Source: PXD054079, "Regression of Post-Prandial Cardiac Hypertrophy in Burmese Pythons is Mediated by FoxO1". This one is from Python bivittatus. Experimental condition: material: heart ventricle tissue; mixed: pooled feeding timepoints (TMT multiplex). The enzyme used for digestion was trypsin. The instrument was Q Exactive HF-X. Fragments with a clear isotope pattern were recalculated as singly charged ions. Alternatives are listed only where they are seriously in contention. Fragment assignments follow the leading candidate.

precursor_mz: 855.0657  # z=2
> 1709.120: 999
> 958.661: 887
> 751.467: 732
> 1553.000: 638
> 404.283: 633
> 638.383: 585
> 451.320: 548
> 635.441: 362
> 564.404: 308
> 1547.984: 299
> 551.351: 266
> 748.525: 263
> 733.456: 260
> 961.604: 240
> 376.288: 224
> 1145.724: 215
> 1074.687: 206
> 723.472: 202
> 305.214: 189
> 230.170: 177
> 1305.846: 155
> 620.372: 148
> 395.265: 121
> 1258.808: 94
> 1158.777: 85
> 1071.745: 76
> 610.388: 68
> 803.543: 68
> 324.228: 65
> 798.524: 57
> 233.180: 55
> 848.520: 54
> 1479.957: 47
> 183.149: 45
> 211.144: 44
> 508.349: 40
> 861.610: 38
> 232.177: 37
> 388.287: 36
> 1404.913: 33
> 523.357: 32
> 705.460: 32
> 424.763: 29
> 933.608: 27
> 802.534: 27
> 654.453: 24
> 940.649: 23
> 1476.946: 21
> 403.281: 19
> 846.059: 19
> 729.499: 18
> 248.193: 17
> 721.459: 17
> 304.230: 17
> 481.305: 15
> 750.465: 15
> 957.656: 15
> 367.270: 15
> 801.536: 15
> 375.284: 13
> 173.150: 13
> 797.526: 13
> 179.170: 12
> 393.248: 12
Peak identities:
* 1709.120 = parent
* 958.661 = y6
* 751.467 = b4
* 404.283 = b1
* 638.383 = b3
* 451.320 = y1
* 635.441 = y3
* 564.404 = y2
* 551.351 = b2
* 748.525 = y4
* 733.456 = b4-H2O
* 961.604 = b6
* 376.288 = a1
* 1145.724 = b8
* 1074.687 = b7
* 723.472 = a4
* 305.214 = tag ion
* 1305.846 = y9
* 620.372 = b3-H2O
* 395.265 = internal PILA
* 1258.808 = b9
* 1158.777 = y8
* 1071.745 = y7
* 610.388 = a3
* 324.228 = internal LPI
* 848.520 = b5
* 183.149 = internal LP-CO
* 211.144 = internal LP
* 508.349 = internal PILAI
* 861.610 = y5
* 523.357 = a2
* 933.608 = a6
* 846.059 = parent-H2O^2
Top hit: [TMTpro]-VFSLPILAIK[TMTpro]
Match confidence: 99%
Mods: a TMTpro tag on the N-terminus and a TMTpro tag on K10
Calculated mass: 1708.1148 Da
Error: +1.2 ppm
Matched intensity: 82%
Measured neutral mass: 1708.117 Da
Order not shown by the fragments: none